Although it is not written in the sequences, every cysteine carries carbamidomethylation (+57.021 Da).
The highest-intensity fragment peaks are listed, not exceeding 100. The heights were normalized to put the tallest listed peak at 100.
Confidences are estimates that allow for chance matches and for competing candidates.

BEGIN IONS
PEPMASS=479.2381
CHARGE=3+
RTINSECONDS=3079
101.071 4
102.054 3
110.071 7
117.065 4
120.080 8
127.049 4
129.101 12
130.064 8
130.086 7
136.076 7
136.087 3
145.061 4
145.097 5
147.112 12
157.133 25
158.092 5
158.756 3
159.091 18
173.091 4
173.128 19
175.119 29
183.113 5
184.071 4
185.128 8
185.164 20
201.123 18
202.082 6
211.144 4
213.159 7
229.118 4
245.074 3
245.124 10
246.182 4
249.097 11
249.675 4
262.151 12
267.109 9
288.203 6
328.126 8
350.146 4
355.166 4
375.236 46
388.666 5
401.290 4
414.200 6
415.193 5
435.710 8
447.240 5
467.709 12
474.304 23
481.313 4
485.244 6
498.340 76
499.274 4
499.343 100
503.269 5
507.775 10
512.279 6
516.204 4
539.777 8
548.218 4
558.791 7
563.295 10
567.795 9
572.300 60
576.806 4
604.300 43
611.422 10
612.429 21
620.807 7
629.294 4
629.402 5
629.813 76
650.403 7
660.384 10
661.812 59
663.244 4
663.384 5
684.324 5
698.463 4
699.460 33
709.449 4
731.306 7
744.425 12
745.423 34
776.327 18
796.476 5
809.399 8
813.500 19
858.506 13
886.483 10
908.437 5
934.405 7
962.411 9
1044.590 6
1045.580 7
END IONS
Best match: LDERDM(+15.99)WVLSR
Probability: 0.99
Mods: oxidation on M6
Precursor mass error: -0.1 ppm
Bond coverage: 9 of 10
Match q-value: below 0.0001
Precursor neutral mass: 1434.692 Da
Residues the ladder does not order: R4-D5
Annotation: y(10)-64^2 629.813; y(9)-64^2 572.300; y(10)^2 661.812; y(3) 375.236; y(9)^2 604.300; y(1) 175.119; y(4) 474.304; a(2) 201.123; b(6) 776.327; immonium W 159.091; y(2) 262.151; y(8)-64^2 507.775; y(2)-17 245.124; y(5) 660.384; b(7) 962.411; y(8)^2 539.777; a(7) 934.405; b(6)^2 388.666; y(1)-17 158.092; b(5) 629.294; internal-ERDM(+15.99) 548.218; b(2) 229.118; internal-DERD 516.204; immonium E 102.054

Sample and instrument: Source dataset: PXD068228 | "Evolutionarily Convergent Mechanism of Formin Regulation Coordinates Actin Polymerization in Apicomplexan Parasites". In terms of species, the sample is from Toxoplasma gondii ME49. Sample details: strain: ME49; extract: in-gel tryptic digest. Enzymatic digestion was performed using trypsin. Acquired on Orbitrap Eclipse.